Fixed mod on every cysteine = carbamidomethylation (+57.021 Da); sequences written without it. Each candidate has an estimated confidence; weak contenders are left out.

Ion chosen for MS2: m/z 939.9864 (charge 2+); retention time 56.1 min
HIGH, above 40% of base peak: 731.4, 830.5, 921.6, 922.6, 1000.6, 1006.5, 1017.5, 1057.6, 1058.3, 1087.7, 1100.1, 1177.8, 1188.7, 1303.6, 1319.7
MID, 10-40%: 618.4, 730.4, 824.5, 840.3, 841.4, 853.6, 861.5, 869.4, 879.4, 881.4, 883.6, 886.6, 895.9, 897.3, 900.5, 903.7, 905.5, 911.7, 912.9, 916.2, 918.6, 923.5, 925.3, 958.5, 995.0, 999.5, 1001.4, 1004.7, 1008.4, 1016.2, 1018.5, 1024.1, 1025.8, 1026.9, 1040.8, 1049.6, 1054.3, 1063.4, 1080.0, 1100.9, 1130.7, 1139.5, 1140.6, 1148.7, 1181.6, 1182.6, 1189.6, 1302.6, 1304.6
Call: FGELLMTSGIVLNDDVR
Probability correct: 90%
Competing matches: none
Mods: none
Elemental formula: C82H135N21O27S
Precursor mass error: +1.4 ppm
Explained intensity: 22%
Backbone bonds with an ion: 7 of 16
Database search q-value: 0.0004
Protein match: poly(A)-specific ribonuclease (CHLRE_03g157300v5, A0A2K3DW42)
Residues: 122-138
Protein's organism: Chlamydomonas reinhardtii
Stretches of unproven order: F1-L5, G9-I10, N13-R17
Peak identities: y7 830.5 | y6 731.4 | y9 1000.6 | y10 1087.7 | y11 1188.7 | y12 1319.7 | b10 1049.6 | y11 13C 1189.6 | y5 618.4 | b8-H2O 861.5 | b11 1148.7 | b11-H2O 1130.7 | b8 879.4

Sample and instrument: The analysed material came from Chlamydomonas reinhardtii. The sample: run type: fraction series; material: whole cells; fraction: 50. For digestion, trypsin was used. Spectra were acquired by CID fragmentation. Fragment masses are of low resolution, good to about 0.5 m/z.